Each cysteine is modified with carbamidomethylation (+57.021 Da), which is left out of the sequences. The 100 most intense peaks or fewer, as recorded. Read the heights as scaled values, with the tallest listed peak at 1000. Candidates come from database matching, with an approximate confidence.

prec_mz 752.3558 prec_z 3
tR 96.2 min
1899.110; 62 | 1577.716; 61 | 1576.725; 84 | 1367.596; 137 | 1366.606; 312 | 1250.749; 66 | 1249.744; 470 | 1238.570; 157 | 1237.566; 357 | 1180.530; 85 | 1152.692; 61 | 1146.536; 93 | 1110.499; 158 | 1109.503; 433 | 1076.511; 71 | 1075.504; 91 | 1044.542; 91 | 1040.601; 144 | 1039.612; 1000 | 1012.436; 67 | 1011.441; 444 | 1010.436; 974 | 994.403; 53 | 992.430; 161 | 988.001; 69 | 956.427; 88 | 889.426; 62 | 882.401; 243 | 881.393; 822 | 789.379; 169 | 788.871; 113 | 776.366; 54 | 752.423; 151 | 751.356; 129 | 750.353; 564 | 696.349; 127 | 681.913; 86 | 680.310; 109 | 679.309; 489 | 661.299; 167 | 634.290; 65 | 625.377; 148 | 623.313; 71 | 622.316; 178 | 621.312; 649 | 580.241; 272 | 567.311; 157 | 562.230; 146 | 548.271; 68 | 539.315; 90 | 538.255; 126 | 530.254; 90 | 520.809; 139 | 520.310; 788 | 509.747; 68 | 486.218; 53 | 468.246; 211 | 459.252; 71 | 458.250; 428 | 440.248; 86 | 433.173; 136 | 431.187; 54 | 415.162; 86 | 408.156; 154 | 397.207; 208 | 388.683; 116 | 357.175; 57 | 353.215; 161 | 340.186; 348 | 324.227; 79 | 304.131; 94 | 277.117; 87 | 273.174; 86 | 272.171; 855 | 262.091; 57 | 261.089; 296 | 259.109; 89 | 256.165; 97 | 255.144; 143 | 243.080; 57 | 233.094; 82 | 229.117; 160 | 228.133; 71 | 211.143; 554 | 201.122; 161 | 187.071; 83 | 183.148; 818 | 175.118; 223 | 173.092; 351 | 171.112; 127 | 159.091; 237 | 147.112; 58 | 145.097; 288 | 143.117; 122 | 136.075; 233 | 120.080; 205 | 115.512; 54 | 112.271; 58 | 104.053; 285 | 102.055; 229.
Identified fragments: 175.118 -> y1 | 272.171 -> y2 | 458.250 -> y3 | 621.312 -> y4 | 750.353 -> y5 | 881.393 -> y6 | 1010.436 -> y7 | 1109.503 -> y8 | 1180.530 -> y9 | 1237.566 -> y10 | 1366.606 -> y11 | 1576.725 -> y13 | 788.871 -> y13^2 | 173.092 -> b2 | 304.131 -> b3 | 433.173 -> b4 | 580.241 -> b5 | 679.309 -> b6 | 776.366 -> b7 | 1075.504 -> b10 | 1146.536 -> b11 | 255.144 -> y2-NH3 | 992.430 -> y7-H2O | 415.162 -> b4-H2O | 562.230 -> b5-H2O | 661.299 -> b6-H2O | 145.097 -> a2 | 143.117 -> internal AV-CO | 171.112 -> internal AV | 183.148 -> internal PI-CO | 187.071 -> internal EG | 201.122 -> internal VE-CO | 211.143 -> internal PI | 228.133 -> internal GAV | 229.117 -> internal VE | 233.094 -> internal ME-CO | 243.080 -> internal ME-H2O | 261.089 -> internal ME | 277.117 -> internal EF | 340.186 -> internal PIE | 357.175 -> internal EGAV | 397.207 -> internal PIEG | 408.156 -> internal MEF | 468.246 -> internal PIEGA | 567.311 -> internal PIEGAV | 102.055 -> E immonium | 104.053 -> M immonium | 120.080 -> F immonium | 136.075 -> Y immonium | 159.091 -> W immonium | 262.091 -> internal ME iso1 | 273.174 -> y2 iso1 | 459.252 -> y3 iso1 | 622.316 -> y4 iso1 | 623.313 -> y4 iso2 | 680.310 -> b6 iso1 | 751.356 -> y5 iso1 | 789.379 -> y13^2 iso1 | 882.401 -> y6 iso1 | 1011.441 -> y7 iso1 | 1012.436 -> y7 iso2 | 1076.511 -> b10 iso1 | 1110.499 -> y8 iso1 | 1238.570 -> y10 iso1 | 1577.716 -> y13 iso1
ID: TAMEFVPIEGAVEMEYWPR 0.99
PTMs: none
Calculated mass: 2254.0439 Da
Error: +0.8 ppm
Share of listed intensity explained: 75%
Bonds covered: 17 of 18
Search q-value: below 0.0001
Protein: Ig-like domain-containing protein (MARPO_0023s0068, A0A2R6XCJ3)
Residues: 718-736
Taxon: Marchantia polymorpha
Order taken from the database: T1-A2

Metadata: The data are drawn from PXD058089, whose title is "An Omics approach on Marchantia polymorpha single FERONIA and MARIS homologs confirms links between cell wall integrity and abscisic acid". Species sampled: Marchantia polymorpha. The sample: run type: fraction series; material: thallus with rhizoids; pooled conditions: Tak-1, Tak-2, Mpfer-1, Mpmri-1; extract: strong cation exchange fractionation; fraction: SCX fraction 8. The digestion used trypsin. Fragmentation by HCD; spectra measured on Q Exactive Plus.